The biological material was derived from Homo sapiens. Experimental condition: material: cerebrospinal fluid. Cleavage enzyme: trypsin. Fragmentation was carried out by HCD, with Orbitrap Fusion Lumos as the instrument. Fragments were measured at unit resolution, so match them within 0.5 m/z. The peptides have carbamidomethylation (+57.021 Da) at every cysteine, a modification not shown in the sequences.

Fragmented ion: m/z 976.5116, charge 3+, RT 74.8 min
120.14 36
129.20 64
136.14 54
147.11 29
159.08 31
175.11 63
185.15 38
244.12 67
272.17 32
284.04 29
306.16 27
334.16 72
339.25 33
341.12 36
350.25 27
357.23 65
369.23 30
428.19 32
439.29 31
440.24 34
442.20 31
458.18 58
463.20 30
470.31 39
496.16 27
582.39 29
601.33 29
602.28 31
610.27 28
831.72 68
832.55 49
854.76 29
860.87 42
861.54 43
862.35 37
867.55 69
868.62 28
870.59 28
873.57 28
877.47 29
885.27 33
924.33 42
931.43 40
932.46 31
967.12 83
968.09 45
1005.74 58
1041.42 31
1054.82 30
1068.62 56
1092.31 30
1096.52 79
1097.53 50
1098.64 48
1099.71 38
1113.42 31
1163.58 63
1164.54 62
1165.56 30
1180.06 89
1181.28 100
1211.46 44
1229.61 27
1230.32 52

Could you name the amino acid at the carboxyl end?
K, lysine.

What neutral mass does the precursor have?
The value is 2926.513 Da, the product of (m/z − 1.00728) and 3.

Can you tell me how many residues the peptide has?
27 residues in total.

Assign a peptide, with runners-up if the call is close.
LDAGLVYDAYLAPNNLKPVVAEFYGSK
Conf.: secure
Also possible: none in contention

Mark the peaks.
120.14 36 imm. F
129.20 64 y1-H2O
136.14 54 imm. Y
147.11 29 y1
159.08 31 unassigned
175.11 63 unassigned
185.15 38 unassigned
244.12 67 unassigned
272.17 32 a3
284.04 29 unassigned
306.16 27 unassigned
334.16 72 unassigned
339.25 33 unassigned
341.12 36 unassigned
350.25 27 unassigned
357.23 65 b4
369.23 30 unassigned
428.19 32 unassigned
439.29 31 unassigned
440.24 34 unassigned
442.20 31 unassigned
458.18 58 unassigned
463.20 30 unassigned
470.31 39 b5
496.16 27 unassigned
582.39 29 unassigned
601.33 29 y5
602.28 31 unassigned
610.27 28 unassigned
831.72 68 unassigned
832.55 49 unassigned
854.76 29 unassigned
860.87 42 unassigned
861.54 43 unassigned
862.35 37 unassigned
867.55 69 y16++
868.62 28 unassigned
870.59 28 unassigned
873.57 28 unassigned
877.47 29 unassigned
885.27 33 unassigned
924.33 42 y17++
931.43 40 unassigned
932.46 31 unassigned
967.12 83 unassigned
968.09 45 unassigned
1005.74 58 y18++
1041.42 31 y19++
1054.82 30 unassigned
1068.62 56 unassigned
1092.31 30 unassigned
1096.52 79 y10
1097.53 50 y10 isotope
1098.64 48 unassigned
1099.71 38 unassigned
1113.42 31 unassigned
1163.58 63 unassigned
1164.54 62 unassigned
1165.56 30 unassigned
1180.06 89 y21++
1181.28 100 unassigned
1211.46 44 unassigned
1229.61 27 y22++
1230.32 52 unassigned